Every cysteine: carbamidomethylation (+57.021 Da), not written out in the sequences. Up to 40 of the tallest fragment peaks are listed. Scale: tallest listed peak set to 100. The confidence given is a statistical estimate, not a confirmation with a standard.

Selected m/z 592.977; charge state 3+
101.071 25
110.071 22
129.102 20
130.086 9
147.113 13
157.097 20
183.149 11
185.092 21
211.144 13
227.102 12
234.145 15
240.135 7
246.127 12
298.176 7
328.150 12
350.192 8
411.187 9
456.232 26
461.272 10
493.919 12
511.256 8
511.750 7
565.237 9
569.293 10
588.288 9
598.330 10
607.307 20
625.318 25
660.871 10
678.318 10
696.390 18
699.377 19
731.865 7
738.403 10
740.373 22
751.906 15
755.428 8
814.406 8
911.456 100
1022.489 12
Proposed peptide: IPSPETLQPDTHNISK
Match probability: 0.99
Monoisotopic mass: 1775.9054 Da | Intensity explained: 87% | Bond coverage: 11 of 15 | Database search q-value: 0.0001 | Protein: Isoform 6 of Titin (TTN, Q8WZ42-6) | Stretches of unproven order: I1-P2, P4-T6, N13-I14
Peak annotations:
101.071 25 Q immonium
110.071 22 H immonium
129.102 20 y1-H2O+
130.086 9 y1-NH3+
147.113 13 y1+
157.097 20 int(PS-CO)
183.149 11 a2+
185.092 21 int(PS)
211.144 13 b2+
227.102 12 int(PE)
234.145 15 y2+
240.135 7 unassigned
246.127 12 unassigned
298.176 7 b3+
328.150 12 int(PET)
350.192 8 y6++
411.187 9 int(PSPE)
456.232 26 y8++
461.272 10 y4+
493.919 12 y13+++
511.256 8 y9-H2O++
511.750 7 y9-NH3++
565.237 9 int(PDTHN)
569.293 10 int(PETLQ)
588.288 9 unassigned
598.330 10 y5+
607.307 20 b6-H2O+
625.318 25 b6+
660.871 10 unassigned
678.318 10 int(PDTHNI)
696.390 18 unassigned
699.377 19 y6+
731.865 7 y13-NH3++
738.403 10 b7+
740.373 22 y13++
751.906 15 unassigned
755.428 8 unassigned
814.406 8 y7+
911.456 100 y8+
1022.489 12 y9-NH3+

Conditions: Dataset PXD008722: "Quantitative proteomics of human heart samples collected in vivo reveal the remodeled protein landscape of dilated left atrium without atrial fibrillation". Source organism: Homo sapiens. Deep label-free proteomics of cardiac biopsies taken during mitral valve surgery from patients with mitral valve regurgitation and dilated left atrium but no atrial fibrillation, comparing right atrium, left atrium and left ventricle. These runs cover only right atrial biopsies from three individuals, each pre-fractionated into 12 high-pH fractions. Proteins were subjected to digestion with trypsin. The peptide ions were fragmented by HCD; the mass spectrometer was Q Exactive.